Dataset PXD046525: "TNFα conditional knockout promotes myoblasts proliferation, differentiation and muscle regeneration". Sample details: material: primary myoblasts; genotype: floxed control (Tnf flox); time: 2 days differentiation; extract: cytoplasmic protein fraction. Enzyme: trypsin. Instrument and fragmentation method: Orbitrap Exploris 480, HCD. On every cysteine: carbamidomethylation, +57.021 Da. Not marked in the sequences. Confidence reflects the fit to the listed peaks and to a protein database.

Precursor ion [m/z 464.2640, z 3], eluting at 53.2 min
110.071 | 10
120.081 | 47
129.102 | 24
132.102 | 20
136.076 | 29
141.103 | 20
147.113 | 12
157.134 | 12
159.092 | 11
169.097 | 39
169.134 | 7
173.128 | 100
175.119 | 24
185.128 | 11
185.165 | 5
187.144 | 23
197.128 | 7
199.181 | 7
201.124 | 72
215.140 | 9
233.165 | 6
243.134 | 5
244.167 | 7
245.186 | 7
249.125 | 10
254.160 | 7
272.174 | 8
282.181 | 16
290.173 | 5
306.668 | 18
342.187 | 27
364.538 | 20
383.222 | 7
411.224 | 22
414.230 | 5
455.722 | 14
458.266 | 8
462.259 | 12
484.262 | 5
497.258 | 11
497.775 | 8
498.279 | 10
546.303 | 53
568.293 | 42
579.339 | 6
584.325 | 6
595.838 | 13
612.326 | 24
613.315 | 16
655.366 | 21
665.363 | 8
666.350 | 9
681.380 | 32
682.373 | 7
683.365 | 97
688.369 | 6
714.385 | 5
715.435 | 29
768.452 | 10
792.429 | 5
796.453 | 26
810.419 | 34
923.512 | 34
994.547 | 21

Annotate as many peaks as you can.
imm. H 110.071
int(PA-CO) 141.103
int(AL-CO) 157.134
int(PA) 169.097
int(VP-CO) 169.134
a2 173.128
y1 175.119
int(AL) 185.128
int(VP) 197.128
b2 201.124
int(LE-CO) 215.140
int(LE) 243.134
b3-H2O 282.181
y10 3+ 364.538
y3 383.222
int(PALE) 411.224
prec-H2O 3+ 458.266
y8 2+ 462.259
y4 497.258
y9 2+ 497.775
y9 2+ isotope 498.279
y10 2+ 546.303
y5 568.293
y11 2+ 595.838
y6 681.380
y7 810.419
y8 923.512
y9 994.547

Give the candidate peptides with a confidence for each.
SIVPALEIANAHR
P(correct): 0.99